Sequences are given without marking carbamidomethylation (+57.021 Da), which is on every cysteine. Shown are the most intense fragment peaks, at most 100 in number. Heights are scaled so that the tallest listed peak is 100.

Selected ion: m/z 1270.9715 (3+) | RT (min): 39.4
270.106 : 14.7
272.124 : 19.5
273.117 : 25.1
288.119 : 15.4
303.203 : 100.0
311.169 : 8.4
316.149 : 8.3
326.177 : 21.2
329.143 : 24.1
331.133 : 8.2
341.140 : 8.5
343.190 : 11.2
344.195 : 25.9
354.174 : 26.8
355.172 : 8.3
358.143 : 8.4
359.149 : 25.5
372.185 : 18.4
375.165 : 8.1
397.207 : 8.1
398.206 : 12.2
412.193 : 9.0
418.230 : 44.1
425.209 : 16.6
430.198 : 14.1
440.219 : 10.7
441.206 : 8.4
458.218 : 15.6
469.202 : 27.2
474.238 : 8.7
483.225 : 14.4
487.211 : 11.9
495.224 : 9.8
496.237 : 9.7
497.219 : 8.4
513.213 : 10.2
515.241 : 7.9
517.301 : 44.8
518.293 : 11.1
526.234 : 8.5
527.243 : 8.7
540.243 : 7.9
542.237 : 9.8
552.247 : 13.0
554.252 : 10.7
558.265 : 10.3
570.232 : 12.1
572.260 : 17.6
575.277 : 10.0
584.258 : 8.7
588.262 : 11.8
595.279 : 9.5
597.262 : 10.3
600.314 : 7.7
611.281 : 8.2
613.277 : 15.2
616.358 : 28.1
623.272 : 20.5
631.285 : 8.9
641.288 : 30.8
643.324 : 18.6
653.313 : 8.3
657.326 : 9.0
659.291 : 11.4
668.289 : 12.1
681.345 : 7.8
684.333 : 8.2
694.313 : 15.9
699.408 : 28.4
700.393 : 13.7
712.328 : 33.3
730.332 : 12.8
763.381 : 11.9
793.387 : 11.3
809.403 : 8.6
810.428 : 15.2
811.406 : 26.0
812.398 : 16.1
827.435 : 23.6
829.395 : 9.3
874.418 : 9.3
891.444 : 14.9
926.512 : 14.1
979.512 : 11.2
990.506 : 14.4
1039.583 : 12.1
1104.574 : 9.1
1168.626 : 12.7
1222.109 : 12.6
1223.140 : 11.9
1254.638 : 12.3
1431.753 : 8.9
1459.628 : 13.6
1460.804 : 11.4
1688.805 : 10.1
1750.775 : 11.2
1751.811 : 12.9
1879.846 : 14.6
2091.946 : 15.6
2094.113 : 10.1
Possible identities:
- GTGGVDTAAVGGVFDVSNADRLGFSEVELVQM[Oxidation]VVDGVK - 90%
Molecular formula: C164H264N44O58S; Error: +3.8 ppm; Matched intensity: 41%; Backbone bonds with an ion: 13 of 37; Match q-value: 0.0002; Neutral mass: 3809.893 Da; Order not shown by the fragments: G1-G4, G11-L29, Q31-M32, G36-K38
Assignments:
int. DTA-H2O	270.106
int. GVD	272.124
b4	273.117
int. DTA	288.119
y3	303.203
int. VDT	316.149
int. GGVD	329.143
b5-H2O	354.174
b5	372.185
int. VQM[Oxidation]	375.165
y4	418.230
b6-H2O	469.202
int. VQM[Oxidation]V	474.238
b6	487.211
y5	517.301
b7	588.262
y6	616.358
b8-H2O	641.288
b8	659.291
b9-H2O	712.328
b9	730.332
b10-H2O	811.406
b10	829.395
y8-NH3	874.418
y8	891.444
y9	990.506
b34-NH3++	1688.805

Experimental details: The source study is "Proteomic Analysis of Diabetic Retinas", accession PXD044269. The sample derives from Mus musculus. Sample details: strain: C57BL/6J; material: retina; extract: global proteome (no glycan enrichment). The peptides result from digestion with trypsin. Data acquired on LTQ Orbitrap Velos.